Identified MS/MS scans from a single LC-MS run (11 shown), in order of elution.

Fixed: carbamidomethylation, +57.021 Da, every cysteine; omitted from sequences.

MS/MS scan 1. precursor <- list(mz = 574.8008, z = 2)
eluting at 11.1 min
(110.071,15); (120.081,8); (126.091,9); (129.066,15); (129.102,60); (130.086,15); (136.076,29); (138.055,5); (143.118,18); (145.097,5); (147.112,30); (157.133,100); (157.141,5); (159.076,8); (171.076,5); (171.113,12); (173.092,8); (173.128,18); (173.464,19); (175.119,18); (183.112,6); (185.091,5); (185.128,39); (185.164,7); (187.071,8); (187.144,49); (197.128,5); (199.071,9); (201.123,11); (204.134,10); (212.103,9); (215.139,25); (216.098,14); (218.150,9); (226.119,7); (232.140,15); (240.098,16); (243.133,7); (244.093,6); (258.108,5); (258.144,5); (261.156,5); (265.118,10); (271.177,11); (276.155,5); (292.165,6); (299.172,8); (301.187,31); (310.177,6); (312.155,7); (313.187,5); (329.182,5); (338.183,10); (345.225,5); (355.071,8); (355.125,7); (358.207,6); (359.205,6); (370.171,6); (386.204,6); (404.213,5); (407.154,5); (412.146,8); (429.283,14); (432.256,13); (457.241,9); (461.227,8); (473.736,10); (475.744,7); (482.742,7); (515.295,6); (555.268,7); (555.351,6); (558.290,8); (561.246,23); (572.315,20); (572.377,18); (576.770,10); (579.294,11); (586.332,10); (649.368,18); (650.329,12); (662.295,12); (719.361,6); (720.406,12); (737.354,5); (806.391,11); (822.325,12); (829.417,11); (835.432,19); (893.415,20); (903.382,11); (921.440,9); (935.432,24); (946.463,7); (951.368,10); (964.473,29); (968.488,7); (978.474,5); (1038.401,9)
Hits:
#1 AIEDAGYKPGK: 0.99
Stretches of unproven order: A1-I2, G6-Y7
Fragment ions: 157.133 is a2, 129.102 is y1-H2O, 185.128 is b2, 301.187 is y3, 147.112 is y1, 136.076 is immonium Y, 964.473 is y9, 835.432 is y8, 649.368 is y6, 130.086 is y1-NH3, 429.283 is y4, 720.406 is y7, 473.736 is y9-H2O++, 204.134 is y2, 482.742 is y9++, 946.463 is y9-H2O, 244.093 is int. DAG, 407.154 is int. DAGY

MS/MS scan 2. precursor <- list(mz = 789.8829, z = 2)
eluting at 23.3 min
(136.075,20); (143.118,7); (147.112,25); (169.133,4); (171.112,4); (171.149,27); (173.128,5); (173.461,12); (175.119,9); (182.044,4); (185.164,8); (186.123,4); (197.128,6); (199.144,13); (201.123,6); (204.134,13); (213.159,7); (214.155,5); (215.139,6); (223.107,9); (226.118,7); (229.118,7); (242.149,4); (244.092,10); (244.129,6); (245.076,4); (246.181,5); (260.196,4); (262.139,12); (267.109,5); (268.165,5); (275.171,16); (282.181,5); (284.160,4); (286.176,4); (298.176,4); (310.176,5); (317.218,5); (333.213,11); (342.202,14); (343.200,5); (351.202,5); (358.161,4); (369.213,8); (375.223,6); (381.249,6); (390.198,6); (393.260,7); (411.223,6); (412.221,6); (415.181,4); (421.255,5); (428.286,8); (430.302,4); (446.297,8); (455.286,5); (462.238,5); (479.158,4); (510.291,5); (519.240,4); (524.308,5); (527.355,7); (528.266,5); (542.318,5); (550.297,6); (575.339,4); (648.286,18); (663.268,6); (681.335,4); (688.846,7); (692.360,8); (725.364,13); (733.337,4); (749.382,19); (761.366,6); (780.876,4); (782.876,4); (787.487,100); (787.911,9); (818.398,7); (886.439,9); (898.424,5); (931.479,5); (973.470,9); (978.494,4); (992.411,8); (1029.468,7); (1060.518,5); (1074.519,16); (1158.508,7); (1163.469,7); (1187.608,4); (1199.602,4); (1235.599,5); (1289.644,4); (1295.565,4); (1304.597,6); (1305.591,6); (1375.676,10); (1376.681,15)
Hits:
#1 IGIHEMHIEEDAGK: 0.99
Stretches of unproven order: none
Fragment ions: 147.112 is y1, 648.286 is y6, 275.171 is y3, 204.134 is y2, 244.092 is int. DAG, 1158.508 is y10, 1029.468 is y9, 393.260 is a4, 818.398 is b7, 143.118 is a2, 550.297 is b5, 1305.591 is b11 M+1, 390.198 is y4, 761.366 is y7, 1304.597 is b11, 421.255 is b4, 898.424 is y8, 1060.518 is b9, 931.479 is b8, 519.240 is y5, 186.123 is y2-H2O, 1295.565 is y11, 171.112 is b2, 780.876 is precursor-H2O++, 681.335 is b6, 733.337 is y13++

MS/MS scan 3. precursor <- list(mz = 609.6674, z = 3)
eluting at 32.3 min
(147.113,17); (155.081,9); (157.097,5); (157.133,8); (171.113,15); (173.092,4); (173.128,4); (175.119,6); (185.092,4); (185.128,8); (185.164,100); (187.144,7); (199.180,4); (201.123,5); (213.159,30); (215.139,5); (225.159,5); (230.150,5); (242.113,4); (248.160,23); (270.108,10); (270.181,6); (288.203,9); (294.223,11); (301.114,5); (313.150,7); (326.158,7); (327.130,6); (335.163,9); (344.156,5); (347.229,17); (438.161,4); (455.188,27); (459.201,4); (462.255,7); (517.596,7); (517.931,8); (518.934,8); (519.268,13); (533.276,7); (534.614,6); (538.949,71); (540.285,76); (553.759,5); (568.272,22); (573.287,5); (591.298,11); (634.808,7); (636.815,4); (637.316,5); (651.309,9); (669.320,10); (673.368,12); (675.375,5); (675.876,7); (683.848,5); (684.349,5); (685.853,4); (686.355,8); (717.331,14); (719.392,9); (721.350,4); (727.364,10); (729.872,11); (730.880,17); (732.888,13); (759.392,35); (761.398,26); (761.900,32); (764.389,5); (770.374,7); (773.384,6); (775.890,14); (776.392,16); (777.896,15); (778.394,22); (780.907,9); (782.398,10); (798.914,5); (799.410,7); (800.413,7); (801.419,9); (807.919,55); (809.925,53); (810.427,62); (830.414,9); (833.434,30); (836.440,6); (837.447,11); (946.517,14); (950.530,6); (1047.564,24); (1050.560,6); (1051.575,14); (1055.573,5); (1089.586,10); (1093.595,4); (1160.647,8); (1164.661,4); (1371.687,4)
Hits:
#1 LVPGDGQITINKEDVTK: 0.99
Stretches of unproven order: L1-V2, G6-Q7
Fragment ions: 185.164 is a2, 538.949 is y15+++, 807.919 is y15++, 759.392 is y14++, 213.159 is b2, 833.434 is y7, 455.188 is int. PGDGQ, 1047.564 is y9, 248.160 is y2, 568.272 is int. PGDGQI, 147.113 is y1, 730.880 is y13++, 347.229 is y3, 946.517 is y8, 673.368 is y12++, 591.298 is y5, 270.108 is int. PGD, 719.392 is y6, 1160.647 is y10, 462.255 is y4, 799.410 is y15-NH3++, 327.130 is int. PGDG, 301.114 is int. DGQ, 798.914 is y15-H2O++, 573.287 is y5-H2O, 230.150 is y2-H2O

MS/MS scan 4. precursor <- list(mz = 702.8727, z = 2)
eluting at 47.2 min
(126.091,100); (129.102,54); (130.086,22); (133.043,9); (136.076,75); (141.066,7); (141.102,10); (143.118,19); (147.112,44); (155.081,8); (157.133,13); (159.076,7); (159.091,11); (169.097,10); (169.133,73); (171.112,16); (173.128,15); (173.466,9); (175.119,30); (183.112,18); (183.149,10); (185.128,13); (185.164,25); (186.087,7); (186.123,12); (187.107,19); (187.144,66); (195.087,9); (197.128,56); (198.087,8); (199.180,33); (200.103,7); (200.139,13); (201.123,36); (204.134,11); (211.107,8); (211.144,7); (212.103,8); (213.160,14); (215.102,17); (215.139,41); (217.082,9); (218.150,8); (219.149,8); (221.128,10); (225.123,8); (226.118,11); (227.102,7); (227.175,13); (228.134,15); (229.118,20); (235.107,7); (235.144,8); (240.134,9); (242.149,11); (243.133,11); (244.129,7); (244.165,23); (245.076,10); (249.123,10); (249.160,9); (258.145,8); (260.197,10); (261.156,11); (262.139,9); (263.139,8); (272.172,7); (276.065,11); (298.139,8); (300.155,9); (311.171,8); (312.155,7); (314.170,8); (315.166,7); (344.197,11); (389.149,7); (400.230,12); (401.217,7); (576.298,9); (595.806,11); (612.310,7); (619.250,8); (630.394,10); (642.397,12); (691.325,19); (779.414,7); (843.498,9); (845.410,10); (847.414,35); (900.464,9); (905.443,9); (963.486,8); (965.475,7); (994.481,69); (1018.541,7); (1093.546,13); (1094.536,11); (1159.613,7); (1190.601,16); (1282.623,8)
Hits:
#1 TIPVFGVDATDAAK: 0.99
Stretches of unproven order: T1-I2, G6-V7, A9-A12
Fragment ions: 994.481 is y10, 187.144 is a2, 197.128 is b2-H2O, 129.102 is y1-H2O, 147.112 is y1, 215.139 is b2, 201.123 is y2-NH3, 847.414 is y9, 130.086 is y1-NH3, 691.325 is y7, 1190.601 is y12, 1093.546 is y11, 200.139 is y2-H2O, 595.806 is y12++, 344.197 is int. PVF, 576.298 is y6, 218.150 is y2, 401.217 is int. PVFG

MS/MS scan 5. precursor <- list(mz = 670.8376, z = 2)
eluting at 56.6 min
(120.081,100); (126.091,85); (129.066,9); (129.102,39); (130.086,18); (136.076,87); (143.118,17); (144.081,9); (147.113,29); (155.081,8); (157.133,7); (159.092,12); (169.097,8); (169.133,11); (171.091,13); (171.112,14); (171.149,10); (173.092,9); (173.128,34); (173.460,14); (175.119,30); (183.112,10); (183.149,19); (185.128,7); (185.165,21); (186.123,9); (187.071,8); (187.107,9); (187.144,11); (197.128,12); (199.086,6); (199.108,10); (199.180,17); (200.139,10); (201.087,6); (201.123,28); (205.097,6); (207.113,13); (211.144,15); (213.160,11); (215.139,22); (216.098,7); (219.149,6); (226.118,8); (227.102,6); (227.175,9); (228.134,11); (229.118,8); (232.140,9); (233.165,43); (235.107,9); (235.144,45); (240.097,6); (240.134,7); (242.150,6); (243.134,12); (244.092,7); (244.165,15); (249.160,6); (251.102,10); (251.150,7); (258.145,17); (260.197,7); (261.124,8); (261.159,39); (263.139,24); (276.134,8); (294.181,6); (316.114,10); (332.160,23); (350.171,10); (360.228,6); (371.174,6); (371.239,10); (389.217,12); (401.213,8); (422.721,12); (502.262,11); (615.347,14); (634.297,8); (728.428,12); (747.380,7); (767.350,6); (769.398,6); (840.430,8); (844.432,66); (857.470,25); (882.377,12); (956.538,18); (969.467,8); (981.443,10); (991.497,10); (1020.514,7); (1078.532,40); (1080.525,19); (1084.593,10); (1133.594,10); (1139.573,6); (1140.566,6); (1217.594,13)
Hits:
#1 LFVVDAFCGANK: 0.99
Stretches of unproven order: L1-F2, A6-C8, G9-A10
Fragment ions: 120.081 is immonium F, 233.165 is a2, 129.102 is y1-H2O, 261.159 is b2, 147.113 is y1, 1080.525 is b10, 130.086 is y1-NH3, 389.217 is y4, 882.377 is y8, 981.443 is y9, 360.228 is b3, 767.350 is y7

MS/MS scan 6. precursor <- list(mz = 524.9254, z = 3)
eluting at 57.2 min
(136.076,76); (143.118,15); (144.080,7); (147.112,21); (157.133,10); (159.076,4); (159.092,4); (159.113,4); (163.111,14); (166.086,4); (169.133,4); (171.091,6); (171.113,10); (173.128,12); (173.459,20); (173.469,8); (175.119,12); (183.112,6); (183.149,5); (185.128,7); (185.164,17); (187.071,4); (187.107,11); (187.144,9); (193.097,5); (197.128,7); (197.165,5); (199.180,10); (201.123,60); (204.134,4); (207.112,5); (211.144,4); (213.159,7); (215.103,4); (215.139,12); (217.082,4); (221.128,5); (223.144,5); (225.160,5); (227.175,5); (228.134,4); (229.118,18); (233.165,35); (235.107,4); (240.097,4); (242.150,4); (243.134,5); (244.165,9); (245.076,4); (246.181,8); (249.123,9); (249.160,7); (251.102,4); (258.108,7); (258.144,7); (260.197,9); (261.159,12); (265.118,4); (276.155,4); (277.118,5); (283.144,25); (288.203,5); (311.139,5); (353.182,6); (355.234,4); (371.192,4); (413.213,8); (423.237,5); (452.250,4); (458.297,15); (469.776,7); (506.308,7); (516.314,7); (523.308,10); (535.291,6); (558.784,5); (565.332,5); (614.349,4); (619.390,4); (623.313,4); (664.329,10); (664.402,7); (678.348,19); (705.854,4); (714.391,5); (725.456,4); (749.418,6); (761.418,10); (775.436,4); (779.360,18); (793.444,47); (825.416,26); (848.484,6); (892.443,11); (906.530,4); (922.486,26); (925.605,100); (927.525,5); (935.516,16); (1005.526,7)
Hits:
#1 YFEQLIDEMKEK: 0.99
Stretches of unproven order: Y1-F2, E3-Q4, M9-K10
Fragment ions: 136.076 is immonium Y, 283.144 is a2, 147.112 is y1, 779.360 is y6, 892.443 is y7, 664.329 is y5, 1005.526 is y8, 258.144 is y2-H2O, 535.291 is y4, 311.139 is b2, 558.784 is y9-NH3++, 276.155 is y2

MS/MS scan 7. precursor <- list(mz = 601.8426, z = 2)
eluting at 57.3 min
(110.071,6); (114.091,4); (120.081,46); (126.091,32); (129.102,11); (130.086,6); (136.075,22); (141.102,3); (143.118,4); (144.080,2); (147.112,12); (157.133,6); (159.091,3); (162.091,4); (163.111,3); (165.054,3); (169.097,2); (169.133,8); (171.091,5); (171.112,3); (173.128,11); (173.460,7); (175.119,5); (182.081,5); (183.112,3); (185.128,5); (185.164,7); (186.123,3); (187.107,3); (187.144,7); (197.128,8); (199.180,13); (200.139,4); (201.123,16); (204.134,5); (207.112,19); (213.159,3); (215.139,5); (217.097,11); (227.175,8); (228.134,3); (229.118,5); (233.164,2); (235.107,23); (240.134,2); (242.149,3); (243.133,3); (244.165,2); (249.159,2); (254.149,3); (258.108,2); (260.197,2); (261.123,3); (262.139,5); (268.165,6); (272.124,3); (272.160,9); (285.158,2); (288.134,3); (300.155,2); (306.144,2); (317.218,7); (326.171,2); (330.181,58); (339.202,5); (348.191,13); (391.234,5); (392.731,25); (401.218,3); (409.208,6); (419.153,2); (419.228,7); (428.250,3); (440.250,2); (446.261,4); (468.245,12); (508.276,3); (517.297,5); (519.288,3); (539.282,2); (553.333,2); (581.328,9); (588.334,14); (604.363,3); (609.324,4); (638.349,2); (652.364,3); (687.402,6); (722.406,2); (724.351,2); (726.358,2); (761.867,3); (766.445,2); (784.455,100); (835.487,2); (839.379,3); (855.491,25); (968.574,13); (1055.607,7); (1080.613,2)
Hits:
#1 FSLAPVAAELGK: 0.99
Stretches of unproven order: none
Fragment ions: 784.455 is y8, 330.181 is b3-H2O, 120.081 is immonium F, 392.731 is y8++, 855.491 is y9, 235.107 is b2, 207.112 is a2, 201.123 is int. SL, 588.334 is y6, 348.191 is b3, 968.574 is y10, 468.245 is int. PVAAE, 147.112 is y1, 129.102 is y1-H2O, 217.097 is b2-H2O, 173.128 is int. SL-CO, 272.160 is int. SLA, 581.328 is int. PVAAEL, 197.128 is int. PV, 169.133 is int. PV-CO, 419.228 is b4, 317.218 is y3, 1055.607 is y11, 157.133 is int. LA-CO, 268.165 is int. APV, 687.402 is y7, 130.086 is y1-NH3, 391.234 is a4, 204.134 is y2, 339.202 is int. APVA, 517.297 is y5, 185.128 is int. LA, 215.139 is int. EL-CO, 446.261 is y4, 143.118 is int. VA-CO, 401.218 is b4-H2O, 141.102 is int. AP-CO, 171.112 is int. VA, 272.124 is int. AAE, 183.112 is int. SL-H2O, 187.107 is y2-NH3, 243.133 is int. EL, 242.149 is int. VAA, 428.250 is y9++, 186.123 is y2-H2O, 254.149 is int. SLA-H2O, 169.097 is int. AP, 300.155 is int. ELG, 766.445 is y8-H2O

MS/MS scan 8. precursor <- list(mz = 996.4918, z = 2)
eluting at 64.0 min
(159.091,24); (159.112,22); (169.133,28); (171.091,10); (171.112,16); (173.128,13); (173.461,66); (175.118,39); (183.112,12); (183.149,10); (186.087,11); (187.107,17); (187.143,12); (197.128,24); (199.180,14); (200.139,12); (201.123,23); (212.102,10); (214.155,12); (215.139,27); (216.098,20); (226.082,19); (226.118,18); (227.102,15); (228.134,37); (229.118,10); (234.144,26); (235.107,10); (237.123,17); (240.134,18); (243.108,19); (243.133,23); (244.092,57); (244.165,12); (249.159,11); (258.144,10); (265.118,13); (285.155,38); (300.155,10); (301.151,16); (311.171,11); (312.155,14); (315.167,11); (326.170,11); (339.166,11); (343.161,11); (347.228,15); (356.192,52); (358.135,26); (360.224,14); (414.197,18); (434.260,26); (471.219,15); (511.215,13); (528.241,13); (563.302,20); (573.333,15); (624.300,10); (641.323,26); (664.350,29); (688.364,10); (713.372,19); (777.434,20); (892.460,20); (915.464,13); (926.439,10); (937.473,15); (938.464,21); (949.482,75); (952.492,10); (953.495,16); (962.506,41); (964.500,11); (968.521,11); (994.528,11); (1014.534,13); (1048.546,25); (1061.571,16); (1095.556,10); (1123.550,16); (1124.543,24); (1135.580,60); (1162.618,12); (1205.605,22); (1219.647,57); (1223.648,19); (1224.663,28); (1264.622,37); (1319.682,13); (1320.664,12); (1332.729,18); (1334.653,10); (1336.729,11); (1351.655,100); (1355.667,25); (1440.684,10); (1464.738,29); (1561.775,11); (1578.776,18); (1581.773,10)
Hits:
#1 AVNENLSESVGDLTESLSK: 0.99
Stretches of unproven order: A1-V2, S18-K19
Fragment ions: 1351.655 is y13, 949.482 is y9, 1135.580 is y11, 285.155 is b3, 1264.622 is y12, 1464.738 is y14, 664.350 is y6, 434.260 is y4, 234.144 is y2, 641.323 is b6, 358.135 is int. NEN, 1048.546 is y10, 563.302 is y5, 892.460 is y8, 777.434 is y7, 414.197 is b4, 1578.776 is y15, 171.112 is b2, 471.219 is int. NENL, 347.228 is y3, 528.241 is b5, 511.215 is b5-NH3, 343.161 is int. VNE, 315.167 is int. NLS, 624.300 is b6-NH3

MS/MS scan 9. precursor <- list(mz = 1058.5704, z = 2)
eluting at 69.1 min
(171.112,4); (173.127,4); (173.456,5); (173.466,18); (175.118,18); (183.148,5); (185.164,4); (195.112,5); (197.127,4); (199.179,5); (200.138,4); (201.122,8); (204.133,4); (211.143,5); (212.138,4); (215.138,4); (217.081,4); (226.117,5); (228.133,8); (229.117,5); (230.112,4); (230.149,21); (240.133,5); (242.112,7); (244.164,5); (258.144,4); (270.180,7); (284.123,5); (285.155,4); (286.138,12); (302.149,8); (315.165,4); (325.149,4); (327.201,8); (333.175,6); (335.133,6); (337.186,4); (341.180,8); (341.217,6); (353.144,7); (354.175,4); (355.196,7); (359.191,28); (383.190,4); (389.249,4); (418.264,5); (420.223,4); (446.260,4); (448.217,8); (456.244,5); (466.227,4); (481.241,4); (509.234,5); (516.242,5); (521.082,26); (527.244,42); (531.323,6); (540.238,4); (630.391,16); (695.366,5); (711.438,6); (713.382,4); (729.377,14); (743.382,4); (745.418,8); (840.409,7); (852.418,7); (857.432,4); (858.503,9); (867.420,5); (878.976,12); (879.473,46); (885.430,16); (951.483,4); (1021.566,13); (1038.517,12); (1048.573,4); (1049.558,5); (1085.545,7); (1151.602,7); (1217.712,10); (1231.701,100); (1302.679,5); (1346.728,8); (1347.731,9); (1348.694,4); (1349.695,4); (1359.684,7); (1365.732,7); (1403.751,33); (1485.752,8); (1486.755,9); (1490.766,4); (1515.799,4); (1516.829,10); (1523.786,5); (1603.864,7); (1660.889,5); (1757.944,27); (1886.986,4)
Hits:
#1 TKEPGSLGDPLYLDVAATLR: 0.99
Stretches of unproven order: T1-K2, P10-L11, T18-L19
Fragment ions: 1231.701 is y11, 879.473 is y17++, 527.244 is int. PGSLGD, 1403.751 is y13, 359.191 is b3, 1757.944 is y17, 230.149 is b2, 175.118 is y1, 885.430 is b9, 630.391 is y6, 1021.566 is y9, 286.138 is int. LGD, 1516.829 is y14, 858.503 is y8, 1347.731 is y12 M+1, 201.122 is int. SL, 745.418 is y7, 341.180 is b3-H2O, 1346.728 is y12, 242.112 is int. PGS, 355.196 is int. KEP, 1603.864 is y15, 531.323 is y5, 229.117 is int. LD, 1049.558 is precursor-H2O++, 1660.889 is y16, 695.366 is b7-H2O, 183.148 is int. PL-CO, 284.123 is int. EPG, 867.420 is b9-H2O, 211.143 is int. PL, 456.244 is b4, 240.133 is int. KE-H2O, 1886.986 is y18, 173.127 is int. SL-CO, 713.382 is b7, 197.127 is int. TL-H2O, 215.138 is int. TL, 258.144 is int. KE, 212.138 is b2-H2O, 315.165 is int. GSLG, 337.186 is int. KEP-H2O, 171.112 is int. LG, 857.432 is a9, 383.190 is int. LGDP, 389.249 is y3

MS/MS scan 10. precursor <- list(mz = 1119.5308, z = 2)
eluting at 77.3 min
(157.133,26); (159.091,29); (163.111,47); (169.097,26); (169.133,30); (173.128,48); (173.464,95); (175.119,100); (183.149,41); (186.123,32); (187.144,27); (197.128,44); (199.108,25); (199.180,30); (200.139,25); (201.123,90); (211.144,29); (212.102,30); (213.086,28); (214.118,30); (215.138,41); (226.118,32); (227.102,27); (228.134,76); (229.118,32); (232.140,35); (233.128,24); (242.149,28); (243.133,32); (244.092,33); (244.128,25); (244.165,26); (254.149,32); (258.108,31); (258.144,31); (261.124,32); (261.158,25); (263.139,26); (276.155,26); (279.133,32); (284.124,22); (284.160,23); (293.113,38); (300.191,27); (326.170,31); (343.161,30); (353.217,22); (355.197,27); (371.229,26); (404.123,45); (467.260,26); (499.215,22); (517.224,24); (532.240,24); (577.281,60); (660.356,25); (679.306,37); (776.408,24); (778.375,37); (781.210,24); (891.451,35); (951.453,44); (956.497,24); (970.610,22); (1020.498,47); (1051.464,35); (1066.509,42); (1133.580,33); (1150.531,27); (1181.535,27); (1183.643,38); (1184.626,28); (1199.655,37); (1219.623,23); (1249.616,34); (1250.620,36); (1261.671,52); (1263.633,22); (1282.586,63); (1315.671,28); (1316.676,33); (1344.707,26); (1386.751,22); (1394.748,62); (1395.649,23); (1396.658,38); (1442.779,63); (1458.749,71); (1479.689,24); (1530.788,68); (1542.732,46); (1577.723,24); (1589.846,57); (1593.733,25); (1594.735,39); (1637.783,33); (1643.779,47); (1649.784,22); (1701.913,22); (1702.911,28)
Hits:
#1 TVMEALNTDLVCDAINTAMR: 0.90
Stretches of unproven order: T1-V2, M3-A5, T8-L10, C12-D13, A14-M19
Fragment ions: 175.119 is y1, 201.123 is b2, 173.128 is a2, 1594.735 is y14 M+1, 1051.464 is y9, 1150.531 is y10, 1593.733 is y14, 776.408 is y7, 1479.689 is y13, 532.240 is b5

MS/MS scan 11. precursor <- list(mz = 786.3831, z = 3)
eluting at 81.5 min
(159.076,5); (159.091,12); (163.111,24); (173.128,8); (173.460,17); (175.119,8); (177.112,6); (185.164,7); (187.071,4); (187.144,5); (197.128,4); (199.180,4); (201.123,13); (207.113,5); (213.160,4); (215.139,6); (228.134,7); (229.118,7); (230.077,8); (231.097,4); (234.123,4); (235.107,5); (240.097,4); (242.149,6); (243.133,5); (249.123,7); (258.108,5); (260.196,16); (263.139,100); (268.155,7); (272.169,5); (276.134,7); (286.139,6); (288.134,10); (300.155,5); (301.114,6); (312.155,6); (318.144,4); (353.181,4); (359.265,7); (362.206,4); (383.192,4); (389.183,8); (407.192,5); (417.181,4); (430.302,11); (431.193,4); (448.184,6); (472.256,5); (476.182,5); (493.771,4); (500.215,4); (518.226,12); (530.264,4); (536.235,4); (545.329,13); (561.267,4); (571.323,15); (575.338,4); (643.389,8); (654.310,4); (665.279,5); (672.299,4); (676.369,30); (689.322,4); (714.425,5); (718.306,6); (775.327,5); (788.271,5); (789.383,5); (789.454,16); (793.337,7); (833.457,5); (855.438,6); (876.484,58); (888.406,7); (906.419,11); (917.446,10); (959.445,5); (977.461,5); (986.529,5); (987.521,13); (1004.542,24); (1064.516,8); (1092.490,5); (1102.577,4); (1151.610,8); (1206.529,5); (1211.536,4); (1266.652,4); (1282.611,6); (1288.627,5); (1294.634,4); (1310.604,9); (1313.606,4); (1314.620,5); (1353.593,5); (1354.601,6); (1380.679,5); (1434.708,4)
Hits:
#1 ASFTEEQLSDNFQAIMDAIVK: 0.98
Stretches of unproven order: A1-S2, F3-T4, S9-A14, I19-K21
Fragment ions: 676.369 is y6, 789.454 is y7, 545.329 is y5, 518.226 is b5-H2O, 906.419 is b8, 430.302 is y4, 288.134 is b3-H2O, 389.183 is b4-H2O, 888.406 is b8-H2O, 793.337 is b7, 359.265 is y3, 775.327 is b7-H2O, 159.076 is b2, 665.279 is b6, 407.192 is b4, 536.235 is b5

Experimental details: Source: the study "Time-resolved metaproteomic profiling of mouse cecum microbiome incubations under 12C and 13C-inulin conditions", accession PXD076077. Proteins were subjected to digestion with trypsin. Fragment spectra were generated by HCD and measured on Orbitrap Fusion.